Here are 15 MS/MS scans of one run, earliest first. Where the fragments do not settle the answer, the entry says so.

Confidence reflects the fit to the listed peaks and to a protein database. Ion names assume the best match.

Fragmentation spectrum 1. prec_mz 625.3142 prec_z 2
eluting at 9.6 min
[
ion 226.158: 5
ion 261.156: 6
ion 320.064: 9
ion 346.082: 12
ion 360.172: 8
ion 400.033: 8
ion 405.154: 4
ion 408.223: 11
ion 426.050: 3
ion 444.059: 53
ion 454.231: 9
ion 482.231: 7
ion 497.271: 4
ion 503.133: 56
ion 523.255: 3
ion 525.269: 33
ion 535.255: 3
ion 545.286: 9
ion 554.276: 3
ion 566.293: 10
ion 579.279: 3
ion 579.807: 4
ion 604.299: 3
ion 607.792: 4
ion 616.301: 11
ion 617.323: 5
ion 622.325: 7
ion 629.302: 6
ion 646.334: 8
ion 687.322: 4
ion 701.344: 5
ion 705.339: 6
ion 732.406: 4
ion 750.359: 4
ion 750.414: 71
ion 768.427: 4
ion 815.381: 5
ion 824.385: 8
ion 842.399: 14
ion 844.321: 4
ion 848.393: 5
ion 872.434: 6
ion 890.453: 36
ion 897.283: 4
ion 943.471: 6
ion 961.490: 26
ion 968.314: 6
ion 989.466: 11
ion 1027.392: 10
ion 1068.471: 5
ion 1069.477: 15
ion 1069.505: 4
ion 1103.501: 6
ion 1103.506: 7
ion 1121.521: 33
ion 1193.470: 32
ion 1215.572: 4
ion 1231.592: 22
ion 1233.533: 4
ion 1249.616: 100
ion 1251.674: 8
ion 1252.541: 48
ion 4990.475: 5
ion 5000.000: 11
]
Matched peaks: 261.156 -> y2, 408.223 -> y3, 545.286 -> y4, 646.334 -> y5, 890.453 -> y7, 961.490 -> y8, 1121.521 -> y9, 360.172 -> b3, 604.299 -> b5, 705.339 -> b6, 842.399 -> b7, 989.466 -> b8, 1103.506 -> b9, 629.302 -> y5-NH3, 872.434 -> y7-H2O, 943.471 -> y8-H2O, 687.322 -> b6-H2O, 824.385 -> b7-H2O, 616.301 -> prec-H2O²⁺, 1249.616 -> prec
Proposed sequence: KC[Carbamidomethyl]APFTHFNK
ID confidence: firm, 99%
Next best: nothing close
Modifications: carbamidomethylation on C2; Intensity explained: 37%; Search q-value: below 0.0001

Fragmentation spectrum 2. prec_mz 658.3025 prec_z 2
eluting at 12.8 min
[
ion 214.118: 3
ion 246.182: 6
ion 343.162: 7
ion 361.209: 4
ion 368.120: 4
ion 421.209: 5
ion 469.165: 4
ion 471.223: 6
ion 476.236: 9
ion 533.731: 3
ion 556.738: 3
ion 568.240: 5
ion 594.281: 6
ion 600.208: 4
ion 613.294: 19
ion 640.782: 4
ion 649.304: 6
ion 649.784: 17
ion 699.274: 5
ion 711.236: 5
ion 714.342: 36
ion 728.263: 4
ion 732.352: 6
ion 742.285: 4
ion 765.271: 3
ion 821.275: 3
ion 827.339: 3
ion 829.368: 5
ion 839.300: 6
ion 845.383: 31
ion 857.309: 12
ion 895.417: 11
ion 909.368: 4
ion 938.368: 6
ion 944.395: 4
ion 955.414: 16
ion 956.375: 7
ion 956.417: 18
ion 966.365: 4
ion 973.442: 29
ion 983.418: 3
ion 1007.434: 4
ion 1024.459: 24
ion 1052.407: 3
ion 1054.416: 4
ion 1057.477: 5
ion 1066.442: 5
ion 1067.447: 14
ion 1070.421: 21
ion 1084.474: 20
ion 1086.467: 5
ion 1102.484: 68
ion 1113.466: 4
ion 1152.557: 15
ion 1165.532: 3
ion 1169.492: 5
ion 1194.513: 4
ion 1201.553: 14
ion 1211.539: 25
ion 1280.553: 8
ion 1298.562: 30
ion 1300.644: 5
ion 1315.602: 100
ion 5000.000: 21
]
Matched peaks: 246.182 -> y2, 361.209 -> y3, 476.236 -> y4, 613.294 -> y5, 714.342 -> y6, 845.383 -> y7, 973.442 -> y8, 1102.484 -> y9, 1201.553 -> y10, 214.118 -> b2, 343.162 -> b3, 471.223 -> b4, 1070.421 -> b9, 1169.492 -> b10, 956.417 -> y8-NH3, 1084.474 -> y9-H2O, 938.368 -> b8-NH3, 1052.407 -> b9-H2O, 649.784 -> prec-NH3²⁺, 1315.602 -> prec, 368.120 -> int HDD, 469.165 -> int THDD
Proposed sequence: NVEQMTHDDVK
ID confidence: firm, 99%
Next best: nothing close
Modifications: none; Intensity explained: 57%; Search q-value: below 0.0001

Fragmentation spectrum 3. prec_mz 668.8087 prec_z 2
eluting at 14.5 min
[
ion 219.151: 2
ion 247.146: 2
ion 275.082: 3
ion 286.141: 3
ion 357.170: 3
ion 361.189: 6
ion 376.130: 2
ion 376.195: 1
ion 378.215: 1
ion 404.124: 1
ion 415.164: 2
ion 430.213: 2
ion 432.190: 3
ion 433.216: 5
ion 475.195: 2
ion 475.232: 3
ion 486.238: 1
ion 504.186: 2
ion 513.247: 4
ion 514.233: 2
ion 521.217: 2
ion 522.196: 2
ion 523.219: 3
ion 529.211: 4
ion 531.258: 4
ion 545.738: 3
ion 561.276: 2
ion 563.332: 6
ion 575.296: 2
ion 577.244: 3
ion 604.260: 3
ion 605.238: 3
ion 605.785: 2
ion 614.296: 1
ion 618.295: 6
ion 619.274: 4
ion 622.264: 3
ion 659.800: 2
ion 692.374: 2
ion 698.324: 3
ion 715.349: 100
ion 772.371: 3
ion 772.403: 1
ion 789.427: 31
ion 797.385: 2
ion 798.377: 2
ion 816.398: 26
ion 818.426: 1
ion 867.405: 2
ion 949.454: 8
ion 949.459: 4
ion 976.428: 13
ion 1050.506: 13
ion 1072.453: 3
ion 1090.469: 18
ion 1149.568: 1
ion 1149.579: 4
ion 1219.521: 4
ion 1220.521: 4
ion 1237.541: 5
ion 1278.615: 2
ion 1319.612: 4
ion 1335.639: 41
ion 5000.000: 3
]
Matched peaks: 376.195 -> y3, 433.216 -> y4, 561.276 -> y5, 618.295 -> y6, 715.349 -> y7, 816.398 -> y8, 976.428 -> y9, 1090.469 -> y10, 545.738 -> y10²⁺, 1237.541 -> y11, 619.274 -> y11²⁺, 247.146 -> b2, 361.189 -> b3, 521.217 -> b4, 622.264 -> b5, 698.324 -> y7-NH3, 798.377 -> y8-H2O, 1072.453 -> y10-H2O, 1219.521 -> y11-H2O, 1220.521 -> y11-NH3, 504.186 -> b4-NH3, 604.260 -> b5-H2O, 605.238 -> b5-NH3, 219.151 -> a2, 659.800 -> prec-H2O²⁺, 275.082 -> int NC[Carbamidomethyl], 376.130 -> int NC[Carbamidomethyl]T
Proposed sequence: VFNC[Carbamidomethyl]TPGQGNSR
ID confidence: firm, 99%
Next best: nothing close
Modifications: carbamidomethylation on C4; Intensity explained: 57%; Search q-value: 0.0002

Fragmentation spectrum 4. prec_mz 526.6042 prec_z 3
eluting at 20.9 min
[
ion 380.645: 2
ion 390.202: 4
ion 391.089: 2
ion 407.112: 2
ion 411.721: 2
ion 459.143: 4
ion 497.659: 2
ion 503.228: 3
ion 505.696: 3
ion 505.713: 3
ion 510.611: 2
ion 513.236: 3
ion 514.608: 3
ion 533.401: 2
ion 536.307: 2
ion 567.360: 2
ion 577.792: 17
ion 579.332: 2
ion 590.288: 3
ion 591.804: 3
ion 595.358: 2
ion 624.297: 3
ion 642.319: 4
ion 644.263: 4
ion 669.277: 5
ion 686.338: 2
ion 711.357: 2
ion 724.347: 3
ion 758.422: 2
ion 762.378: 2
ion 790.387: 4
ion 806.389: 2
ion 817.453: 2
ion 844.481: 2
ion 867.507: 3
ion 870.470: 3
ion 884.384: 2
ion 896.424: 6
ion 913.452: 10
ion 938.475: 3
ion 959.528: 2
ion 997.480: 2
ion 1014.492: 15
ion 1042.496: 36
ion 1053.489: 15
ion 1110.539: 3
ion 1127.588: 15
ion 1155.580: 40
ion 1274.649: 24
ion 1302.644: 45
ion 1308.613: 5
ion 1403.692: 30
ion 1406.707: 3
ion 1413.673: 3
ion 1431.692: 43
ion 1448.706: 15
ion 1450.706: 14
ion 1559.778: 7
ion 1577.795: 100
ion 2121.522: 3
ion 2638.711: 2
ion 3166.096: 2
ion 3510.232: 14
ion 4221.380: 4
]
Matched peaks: 536.307 -> y4, 590.288 -> y9²⁺, 1308.613 -> y10, 642.319 -> b5, 913.452 -> b7, 1042.496 -> b8, 1155.580 -> b9, 1302.644 -> b10, 1431.692 -> b11, 724.347 -> y11-NH3²⁺, 896.424 -> b7-NH3, 513.236 -> b8-NH3²⁺, 1413.673 -> b11-H2O, 1127.588 -> a9, 1274.649 -> a10, 1403.692 -> a11, 1577.795 -> prec, 390.202 -> int ELF
Proposed sequence: LREQDRDELFEK
ID confidence: tentative, 50%
Next best: IREQDRDELFEK (tentative, 50%)

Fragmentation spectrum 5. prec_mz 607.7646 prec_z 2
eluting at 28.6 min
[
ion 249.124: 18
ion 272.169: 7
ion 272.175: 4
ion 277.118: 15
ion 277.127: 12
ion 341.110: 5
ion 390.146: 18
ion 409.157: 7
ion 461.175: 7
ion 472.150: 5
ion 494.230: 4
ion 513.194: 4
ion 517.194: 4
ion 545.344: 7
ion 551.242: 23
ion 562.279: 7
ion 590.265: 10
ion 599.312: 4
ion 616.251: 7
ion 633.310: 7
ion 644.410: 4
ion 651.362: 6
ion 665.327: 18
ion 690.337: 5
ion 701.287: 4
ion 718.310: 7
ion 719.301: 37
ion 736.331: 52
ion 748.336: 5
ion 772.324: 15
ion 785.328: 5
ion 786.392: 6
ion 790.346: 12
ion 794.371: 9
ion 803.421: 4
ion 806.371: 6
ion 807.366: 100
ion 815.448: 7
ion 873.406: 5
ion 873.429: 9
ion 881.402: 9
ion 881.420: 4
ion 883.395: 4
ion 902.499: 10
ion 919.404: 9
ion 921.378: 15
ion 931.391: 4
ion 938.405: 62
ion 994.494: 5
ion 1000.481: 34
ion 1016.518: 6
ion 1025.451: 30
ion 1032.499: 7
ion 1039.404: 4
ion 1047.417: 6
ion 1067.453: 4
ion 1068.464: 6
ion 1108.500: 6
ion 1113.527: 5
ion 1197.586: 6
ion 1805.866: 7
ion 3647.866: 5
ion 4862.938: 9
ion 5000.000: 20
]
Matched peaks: 494.230 -> y4, 551.242 -> y5, 736.331 -> y7, 807.366 -> y8, 938.405 -> y9, 277.118 -> b2, 590.265 -> y6-H2O, 718.310 -> y7-H2O, 719.301 -> y7-NH3, 790.346 -> y8-NH3, 921.378 -> y9-NH3, 1067.453 -> y10-H2O, 1068.464 -> y10-NH3, 390.146 -> b3-H2O, 249.124 -> a2
Proposed sequence: EFMAQGGDMTK
ID confidence: firm, 99%
Next best: nothing close
Modifications: none; Intensity explained: 50%; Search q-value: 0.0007
Likely interfering peptide: C[Carbamidomethyl]NQNVYAAEEVAAAGKK (3+, m/z 608.30): 545.344 -> y6, 616.251 -> b5, 644.410 -> y7, 902.499 -> y9

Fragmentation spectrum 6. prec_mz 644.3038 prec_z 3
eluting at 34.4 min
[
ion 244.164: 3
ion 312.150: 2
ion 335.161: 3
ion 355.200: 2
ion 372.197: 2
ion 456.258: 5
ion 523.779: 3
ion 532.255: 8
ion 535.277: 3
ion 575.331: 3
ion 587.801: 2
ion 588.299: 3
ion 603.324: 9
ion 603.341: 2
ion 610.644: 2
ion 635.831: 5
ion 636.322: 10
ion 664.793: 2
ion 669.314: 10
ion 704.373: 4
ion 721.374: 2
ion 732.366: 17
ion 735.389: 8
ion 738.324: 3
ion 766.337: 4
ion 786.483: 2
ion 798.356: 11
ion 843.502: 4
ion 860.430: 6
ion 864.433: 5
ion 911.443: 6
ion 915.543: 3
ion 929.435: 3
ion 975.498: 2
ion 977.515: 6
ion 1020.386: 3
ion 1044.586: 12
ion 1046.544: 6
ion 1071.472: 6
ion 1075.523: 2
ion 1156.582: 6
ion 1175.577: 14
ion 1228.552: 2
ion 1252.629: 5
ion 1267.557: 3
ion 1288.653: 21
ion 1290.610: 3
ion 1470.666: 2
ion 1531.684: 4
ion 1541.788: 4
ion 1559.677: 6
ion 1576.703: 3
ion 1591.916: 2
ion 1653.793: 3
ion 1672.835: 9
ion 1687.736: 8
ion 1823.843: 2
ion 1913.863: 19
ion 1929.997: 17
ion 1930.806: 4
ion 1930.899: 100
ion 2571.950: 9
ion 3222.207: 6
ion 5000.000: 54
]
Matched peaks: 244.164 -> y2, 532.255 -> y4, 669.314 -> y5, 335.161 -> y5²⁺, 798.356 -> y6, 911.443 -> y7, 1071.472 -> y8, 664.793 -> y10²⁺, 738.324 -> y11²⁺, 456.258 -> b4, 603.324 -> b5, 732.366 -> b6, 860.430 -> b7, 1559.677 -> b12, 1687.736 -> b13, 355.200 -> y3-NH3, 575.331 -> a5, 704.373 -> a6, 1531.684 -> a12, 1930.899 -> prec
Proposed sequence: ARDLFEQC[Carbamidomethyl]LEHC[Carbamidomethyl]QPK
ID confidence: firm, 99%
Next best: nothing close
Modifications: carbamidomethylation on C8 and carbamidomethylation on C12; Intensity explained: 43%; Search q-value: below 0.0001

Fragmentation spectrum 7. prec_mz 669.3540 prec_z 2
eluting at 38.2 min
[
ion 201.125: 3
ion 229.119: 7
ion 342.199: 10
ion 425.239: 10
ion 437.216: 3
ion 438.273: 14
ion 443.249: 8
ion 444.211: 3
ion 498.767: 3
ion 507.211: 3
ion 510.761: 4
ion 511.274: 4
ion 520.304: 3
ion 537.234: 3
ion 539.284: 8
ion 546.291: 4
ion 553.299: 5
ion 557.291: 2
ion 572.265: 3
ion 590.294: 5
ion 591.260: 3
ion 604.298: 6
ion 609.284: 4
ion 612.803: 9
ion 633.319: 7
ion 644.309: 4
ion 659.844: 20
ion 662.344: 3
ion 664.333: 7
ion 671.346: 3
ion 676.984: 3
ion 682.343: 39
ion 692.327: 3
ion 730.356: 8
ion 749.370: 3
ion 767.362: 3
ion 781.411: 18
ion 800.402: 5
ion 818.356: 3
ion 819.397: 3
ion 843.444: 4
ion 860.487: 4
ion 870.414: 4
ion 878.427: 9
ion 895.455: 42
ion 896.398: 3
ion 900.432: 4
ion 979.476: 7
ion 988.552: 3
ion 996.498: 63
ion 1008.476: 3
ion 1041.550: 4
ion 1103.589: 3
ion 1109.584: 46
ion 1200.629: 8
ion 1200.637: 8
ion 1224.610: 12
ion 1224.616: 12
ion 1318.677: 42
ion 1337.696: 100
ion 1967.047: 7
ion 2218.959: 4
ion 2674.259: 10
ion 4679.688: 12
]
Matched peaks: 438.273 -> y3, 553.299 -> y4, 682.343 -> y5, 781.411 -> y6, 895.455 -> y7, 996.498 -> y8, 1109.584 -> y9, 1224.610 -> y10, 612.803 -> y10²⁺, 229.119 -> b2, 342.199 -> b3, 443.249 -> b4, 557.291 -> b5, 900.432 -> b8, 664.333 -> y5-H2O, 878.427 -> y7-NH3, 979.476 -> y8-NH3, 546.291 -> y9-H2O²⁺, 604.298 -> y10-NH3²⁺, 425.239 -> b4-H2O, 539.284 -> b5-H2O, 201.125 -> a2, 1337.696 -> prec, 444.211 -> int DITN, 507.211 -> int VEDY
Proposed sequence: LDITNVEDYKK
ID confidence: firm, 99%
Next best: nothing close
Modifications: none; Intensity explained: 65%; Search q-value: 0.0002

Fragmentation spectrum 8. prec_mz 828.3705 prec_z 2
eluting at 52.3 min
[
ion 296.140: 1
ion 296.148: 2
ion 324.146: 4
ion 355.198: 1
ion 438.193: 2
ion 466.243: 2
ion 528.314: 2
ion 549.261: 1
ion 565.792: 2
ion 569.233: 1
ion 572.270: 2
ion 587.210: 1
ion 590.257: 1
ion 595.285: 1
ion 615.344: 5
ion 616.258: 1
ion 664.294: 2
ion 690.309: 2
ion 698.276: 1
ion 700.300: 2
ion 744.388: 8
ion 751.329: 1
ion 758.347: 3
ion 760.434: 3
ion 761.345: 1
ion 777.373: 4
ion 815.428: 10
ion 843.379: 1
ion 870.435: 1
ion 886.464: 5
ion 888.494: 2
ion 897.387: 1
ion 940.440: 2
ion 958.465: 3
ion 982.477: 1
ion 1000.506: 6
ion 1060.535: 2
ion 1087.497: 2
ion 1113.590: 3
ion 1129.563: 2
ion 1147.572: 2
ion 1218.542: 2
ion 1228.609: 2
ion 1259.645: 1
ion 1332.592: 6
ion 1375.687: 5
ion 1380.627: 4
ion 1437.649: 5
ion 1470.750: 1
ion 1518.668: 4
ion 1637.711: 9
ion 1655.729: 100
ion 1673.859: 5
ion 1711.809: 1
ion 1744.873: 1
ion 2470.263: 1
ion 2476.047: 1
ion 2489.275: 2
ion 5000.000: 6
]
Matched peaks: 466.243 -> y4, 595.285 -> y5, 758.347 -> y6, 958.465 -> y8, 1087.497 -> y9, 1218.542 -> y10, 1332.592 -> y11, 1518.668 -> y12, 324.146 -> b2, 438.193 -> b3, 569.233 -> b4, 698.276 -> b5, 751.329 -> y12-NH3²⁺, 296.148 -> a2, 1655.729 -> prec
Proposed sequence: HWNMESIYEYGAR
ID confidence: good, 90%
Next best: nothing close
Modifications: none; Intensity explained: 52%; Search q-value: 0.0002

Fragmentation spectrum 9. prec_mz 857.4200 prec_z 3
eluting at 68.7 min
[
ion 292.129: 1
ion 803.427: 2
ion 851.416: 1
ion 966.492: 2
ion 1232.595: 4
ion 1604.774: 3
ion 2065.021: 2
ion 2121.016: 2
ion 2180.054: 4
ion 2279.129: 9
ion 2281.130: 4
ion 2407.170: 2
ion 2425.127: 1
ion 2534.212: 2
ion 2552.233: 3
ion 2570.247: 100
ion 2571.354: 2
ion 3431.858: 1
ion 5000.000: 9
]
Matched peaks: 803.427 -> y7, 966.492 -> y8, 1232.595 -> y10, 2065.021 -> y17, 2180.054 -> y18, 2279.129 -> y19, 2407.170 -> y20, 292.129 -> b2, 1604.774 -> b13, 851.416 -> prec-H2O³⁺, 2570.247 -> prec
Proposed sequence: YQVDTFKDILDEHYETLNQAK
ID confidence: good, 90%
Next best: nothing close
Modifications: none; Intensity explained: 84%; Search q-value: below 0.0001

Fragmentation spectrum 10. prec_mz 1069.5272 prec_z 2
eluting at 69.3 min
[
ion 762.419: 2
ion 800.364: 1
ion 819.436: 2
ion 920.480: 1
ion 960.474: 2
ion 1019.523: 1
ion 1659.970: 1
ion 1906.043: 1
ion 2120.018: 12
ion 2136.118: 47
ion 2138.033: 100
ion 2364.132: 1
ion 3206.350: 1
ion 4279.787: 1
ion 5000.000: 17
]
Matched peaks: 762.419 -> y7, 819.436 -> y8, 920.480 -> y9, 960.474 -> b8, 2138.033 -> prec
Proposed sequence: ESELKEMLEETGGPVNFTK
ID confidence: tentative, 60%
Next best: nothing close

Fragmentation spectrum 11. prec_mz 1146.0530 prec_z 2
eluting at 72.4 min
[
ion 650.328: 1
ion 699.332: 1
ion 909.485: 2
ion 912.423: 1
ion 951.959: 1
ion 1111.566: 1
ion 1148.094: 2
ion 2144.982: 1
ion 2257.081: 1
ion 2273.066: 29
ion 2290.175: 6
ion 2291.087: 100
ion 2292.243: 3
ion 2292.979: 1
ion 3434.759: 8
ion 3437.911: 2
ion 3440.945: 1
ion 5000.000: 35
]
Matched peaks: 909.485 -> y8, 650.328 -> b5, 912.423 -> b7, 2144.982 -> b18, 2291.087 -> prec
Proposed sequence: QNFFLFDMTTHPLNDSVHK
ID confidence: good, 90%
Next best: nothing close
Modifications: none; Intensity explained: 53%; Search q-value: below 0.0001

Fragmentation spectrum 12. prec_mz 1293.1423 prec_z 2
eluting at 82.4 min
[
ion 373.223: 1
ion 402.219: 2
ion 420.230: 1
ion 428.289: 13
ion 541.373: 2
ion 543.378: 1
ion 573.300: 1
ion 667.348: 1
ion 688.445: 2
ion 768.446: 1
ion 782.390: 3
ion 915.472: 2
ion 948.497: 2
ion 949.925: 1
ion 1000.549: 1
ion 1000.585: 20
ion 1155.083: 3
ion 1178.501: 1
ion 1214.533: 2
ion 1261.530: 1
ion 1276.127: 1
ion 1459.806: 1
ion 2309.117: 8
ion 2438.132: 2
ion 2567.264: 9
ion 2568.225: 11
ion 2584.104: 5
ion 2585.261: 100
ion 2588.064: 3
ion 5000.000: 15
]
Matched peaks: 428.289 -> y4, 541.373 -> y5, 688.445 -> y6, 1000.585 -> y9, 1214.533 -> b11
Proposed sequence: FATVEFSDETSGTNVPSQFIPAIK
ID confidence: tentative, 60%
Next best: nothing close

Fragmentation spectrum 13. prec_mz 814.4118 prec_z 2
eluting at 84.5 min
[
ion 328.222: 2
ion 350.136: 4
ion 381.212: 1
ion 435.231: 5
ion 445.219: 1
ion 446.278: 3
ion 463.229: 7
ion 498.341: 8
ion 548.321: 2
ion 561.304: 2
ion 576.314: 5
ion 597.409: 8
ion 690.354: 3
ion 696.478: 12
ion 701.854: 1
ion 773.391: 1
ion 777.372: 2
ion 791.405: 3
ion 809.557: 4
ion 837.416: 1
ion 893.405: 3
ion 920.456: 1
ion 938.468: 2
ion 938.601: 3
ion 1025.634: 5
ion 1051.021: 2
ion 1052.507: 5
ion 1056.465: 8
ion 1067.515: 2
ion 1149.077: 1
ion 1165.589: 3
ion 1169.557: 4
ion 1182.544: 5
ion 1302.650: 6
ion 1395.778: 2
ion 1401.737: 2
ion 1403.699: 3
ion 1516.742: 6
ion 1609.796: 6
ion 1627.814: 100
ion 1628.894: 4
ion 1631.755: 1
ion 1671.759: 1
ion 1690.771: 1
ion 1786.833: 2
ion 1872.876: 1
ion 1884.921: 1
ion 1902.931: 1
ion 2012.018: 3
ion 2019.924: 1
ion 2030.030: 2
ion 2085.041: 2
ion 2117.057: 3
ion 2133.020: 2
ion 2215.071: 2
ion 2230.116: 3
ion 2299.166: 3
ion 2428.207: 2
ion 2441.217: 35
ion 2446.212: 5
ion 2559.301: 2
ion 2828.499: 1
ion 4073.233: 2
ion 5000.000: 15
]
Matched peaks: 446.278 -> y3, 561.304 -> y4, 837.416 -> y6, 1052.507 -> y8, 1165.589 -> y9, 1302.650 -> y10, 1403.699 -> y11, 463.229 -> b4, 576.314 -> b5, 690.354 -> b6, 791.405 -> b7, 938.468 -> b8, 1067.515 -> b9, 1182.544 -> b10, 445.219 -> b4-H2O, 773.391 -> b7-H2O, 920.456 -> b8-H2O, 548.321 -> a5, 1627.814 -> prec
Proposed sequence: [Gln->pyro-Glu]-QLTHLNTFEDWLK
ID confidence: firm, 99%
Next best: nothing close
Modifications: cyclisation to pyroglutamate on the N-terminus; Intensity explained: 46%; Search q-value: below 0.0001

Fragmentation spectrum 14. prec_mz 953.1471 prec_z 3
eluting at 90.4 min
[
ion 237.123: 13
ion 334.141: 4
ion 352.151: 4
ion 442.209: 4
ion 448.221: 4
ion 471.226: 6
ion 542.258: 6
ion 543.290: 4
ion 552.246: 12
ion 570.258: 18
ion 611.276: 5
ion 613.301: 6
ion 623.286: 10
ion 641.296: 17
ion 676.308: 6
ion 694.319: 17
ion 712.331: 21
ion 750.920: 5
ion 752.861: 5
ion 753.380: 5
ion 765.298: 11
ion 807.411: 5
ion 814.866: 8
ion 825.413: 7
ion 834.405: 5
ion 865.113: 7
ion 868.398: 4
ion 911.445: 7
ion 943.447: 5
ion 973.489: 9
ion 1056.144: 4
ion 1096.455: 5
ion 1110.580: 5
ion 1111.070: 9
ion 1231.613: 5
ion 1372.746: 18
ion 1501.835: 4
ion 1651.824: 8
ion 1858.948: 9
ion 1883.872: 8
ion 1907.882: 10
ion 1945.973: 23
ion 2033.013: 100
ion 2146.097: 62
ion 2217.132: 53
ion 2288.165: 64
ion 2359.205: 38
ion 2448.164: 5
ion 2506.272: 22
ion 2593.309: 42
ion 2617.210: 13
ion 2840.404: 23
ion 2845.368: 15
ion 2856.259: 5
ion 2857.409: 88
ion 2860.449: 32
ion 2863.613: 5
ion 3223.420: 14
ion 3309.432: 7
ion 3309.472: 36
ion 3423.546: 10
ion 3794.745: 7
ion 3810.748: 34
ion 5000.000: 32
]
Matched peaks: 1372.746 -> y11, 750.920 -> y12²⁺, 1858.948 -> y15, 1945.973 -> y16, 973.489 -> y16²⁺, 2033.013 -> y17, 2146.097 -> y18, 2217.132 -> y19, 2288.165 -> y20, 2359.205 -> y21, 2506.272 -> y22, 2593.309 -> y23, 865.113 -> y23³⁺, 352.151 -> b3, 570.258 -> b5, 641.296 -> b6, 712.331 -> b7, 825.413 -> b8, 334.141 -> b3-H2O, 552.246 -> b5-H2O, 623.286 -> b6-H2O, 694.319 -> b7-H2O, 807.411 -> b8-H2O, 237.123 -> a2, 542.258 -> a5, 613.301 -> a6, 2857.409 -> prec
Proposed sequence: TYSFAAAISSNDEKPNWNELFILAR
ID confidence: good, 90%
Next best: nothing close
Modifications: none; Intensity explained: 64%; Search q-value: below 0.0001

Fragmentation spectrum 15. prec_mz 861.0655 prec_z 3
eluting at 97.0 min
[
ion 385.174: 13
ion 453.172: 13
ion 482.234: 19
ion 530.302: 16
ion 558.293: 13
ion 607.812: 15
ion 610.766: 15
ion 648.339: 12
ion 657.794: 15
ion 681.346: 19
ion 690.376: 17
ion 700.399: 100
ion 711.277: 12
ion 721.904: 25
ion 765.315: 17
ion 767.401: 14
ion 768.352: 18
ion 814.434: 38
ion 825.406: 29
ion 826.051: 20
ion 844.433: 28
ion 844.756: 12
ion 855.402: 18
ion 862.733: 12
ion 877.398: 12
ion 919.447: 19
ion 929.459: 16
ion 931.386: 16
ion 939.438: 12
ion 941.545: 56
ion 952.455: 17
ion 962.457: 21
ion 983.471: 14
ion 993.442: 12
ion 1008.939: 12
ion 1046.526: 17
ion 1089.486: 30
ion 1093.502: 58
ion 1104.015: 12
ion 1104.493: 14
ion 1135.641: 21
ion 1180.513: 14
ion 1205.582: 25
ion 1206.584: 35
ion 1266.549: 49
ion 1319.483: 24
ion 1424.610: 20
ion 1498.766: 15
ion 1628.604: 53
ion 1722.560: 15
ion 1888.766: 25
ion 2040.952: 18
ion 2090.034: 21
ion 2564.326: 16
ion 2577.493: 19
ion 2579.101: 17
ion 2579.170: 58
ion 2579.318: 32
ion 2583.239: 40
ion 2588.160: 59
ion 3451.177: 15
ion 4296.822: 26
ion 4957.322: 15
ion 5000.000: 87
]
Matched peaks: 814.434 -> y7, 929.459 -> y8, 1089.486 -> y9, 610.766 -> y10²⁺, 1424.610 -> y12, 844.433 -> b7, 607.812 -> b11²⁺, 681.346 -> b12²⁺, 855.402 -> prec-NH3³⁺
Proposed sequence: HVLFAFEEAIGFMC[Carbamidomethyl]DPENVLDK
ID confidence: good, 90%
Next best: nothing close
Modifications: carbamidomethylation on C14; Intensity explained: 13%; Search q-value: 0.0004

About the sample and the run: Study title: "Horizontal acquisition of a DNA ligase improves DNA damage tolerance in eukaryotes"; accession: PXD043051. Taxon: Adineta vaga. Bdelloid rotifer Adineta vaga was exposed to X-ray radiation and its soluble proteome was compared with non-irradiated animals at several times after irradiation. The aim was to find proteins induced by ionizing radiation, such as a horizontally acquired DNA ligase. The sample: material: whole animal soluble protein extract. Digestion was done with trypsin. Analysis was carried out on timsTOF Pro.